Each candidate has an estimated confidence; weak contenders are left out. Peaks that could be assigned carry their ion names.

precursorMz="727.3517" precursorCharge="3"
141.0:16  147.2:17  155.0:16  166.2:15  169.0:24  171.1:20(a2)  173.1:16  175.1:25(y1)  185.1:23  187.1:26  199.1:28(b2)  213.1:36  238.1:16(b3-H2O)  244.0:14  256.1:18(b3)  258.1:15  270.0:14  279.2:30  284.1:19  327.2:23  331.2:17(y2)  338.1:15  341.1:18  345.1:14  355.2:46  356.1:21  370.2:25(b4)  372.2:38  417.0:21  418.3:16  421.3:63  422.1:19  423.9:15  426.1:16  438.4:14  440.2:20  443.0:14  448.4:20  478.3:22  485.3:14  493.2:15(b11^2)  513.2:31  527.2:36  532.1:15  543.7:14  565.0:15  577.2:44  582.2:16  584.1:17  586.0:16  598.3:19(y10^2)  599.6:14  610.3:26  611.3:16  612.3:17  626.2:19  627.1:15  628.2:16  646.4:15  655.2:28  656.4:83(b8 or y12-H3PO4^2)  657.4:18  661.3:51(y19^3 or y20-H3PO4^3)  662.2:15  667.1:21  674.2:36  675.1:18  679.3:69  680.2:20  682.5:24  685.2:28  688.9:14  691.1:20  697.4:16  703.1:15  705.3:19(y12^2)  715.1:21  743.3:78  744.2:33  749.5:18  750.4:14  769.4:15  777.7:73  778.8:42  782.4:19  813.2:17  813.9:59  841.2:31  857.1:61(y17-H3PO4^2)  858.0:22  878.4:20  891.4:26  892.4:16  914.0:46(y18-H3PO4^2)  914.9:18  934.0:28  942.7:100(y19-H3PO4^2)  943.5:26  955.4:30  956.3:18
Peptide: TPGNSAGADTLTTGVIS[+79.9663]PERR [near certain, 98%]
Theoretical neutral mass: 2179.0270 Da; Error: +2.9 ppm; Share of listed intensity explained: 21%; Cleavages seen: 7 of 20; Observed mass: 2179.033 Da; Order not shown by the fragments: T1-P2, S5-D9, T10-L11, T12-E19

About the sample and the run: The sample originates from Mus musculus. Recorded for this sample: material: endothelial cells; extract: phosphopeptide enrichment, Fe-NTA. Measurements were performed with Orbitrap Fusion Lumos as the instrument. Fragments were measured at unit resolution, so match them within 0.5 m/z.